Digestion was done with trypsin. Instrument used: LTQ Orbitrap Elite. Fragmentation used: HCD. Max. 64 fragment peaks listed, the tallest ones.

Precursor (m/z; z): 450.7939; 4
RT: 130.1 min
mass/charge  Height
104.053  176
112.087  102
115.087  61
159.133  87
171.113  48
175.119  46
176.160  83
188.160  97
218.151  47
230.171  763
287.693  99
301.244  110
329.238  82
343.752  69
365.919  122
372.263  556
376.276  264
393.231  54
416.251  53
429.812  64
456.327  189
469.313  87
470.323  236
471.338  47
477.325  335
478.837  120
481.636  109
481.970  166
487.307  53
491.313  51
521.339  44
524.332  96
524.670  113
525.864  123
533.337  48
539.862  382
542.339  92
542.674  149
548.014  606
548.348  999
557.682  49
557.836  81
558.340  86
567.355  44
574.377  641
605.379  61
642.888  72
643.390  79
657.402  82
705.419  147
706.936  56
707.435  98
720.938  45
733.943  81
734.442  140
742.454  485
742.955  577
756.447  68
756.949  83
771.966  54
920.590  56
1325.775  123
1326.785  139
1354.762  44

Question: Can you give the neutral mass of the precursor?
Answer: The calculation (m/z − 1.00728) × 4 returns 1799.146 Da.

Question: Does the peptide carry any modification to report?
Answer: Yes, the following: a TMT 6/10/11-plex tag on the N-terminus, a TMT 6/10/11-plex tag on K2 and a TMT 6/10/11-plex tag on K10.

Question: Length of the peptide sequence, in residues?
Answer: The peptide is 10 residues long.

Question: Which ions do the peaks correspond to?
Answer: 376.276 y1, 477.325 y2, 574.377 y3, 287.693 y3(2+), 705.419 y4, 557.836 y8(2+), 491.313 y9(3+), 329.238 b1, 343.752 b2(2+), 372.263 b3(2+), 470.323 b5(2+), 365.919 b6(3+), 539.862 b6-NH3(2+), 605.379 b7-NH3(2+), 301.244 a1, 104.053 immonium M, 112.087 immonium R-NH3, 230.171 whole tag, 558.340 y8(2+) iso1

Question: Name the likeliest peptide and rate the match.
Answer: [+229.1629]-VK[+229.1629]GPVRMPTK[+229.1629]
Confidence: firm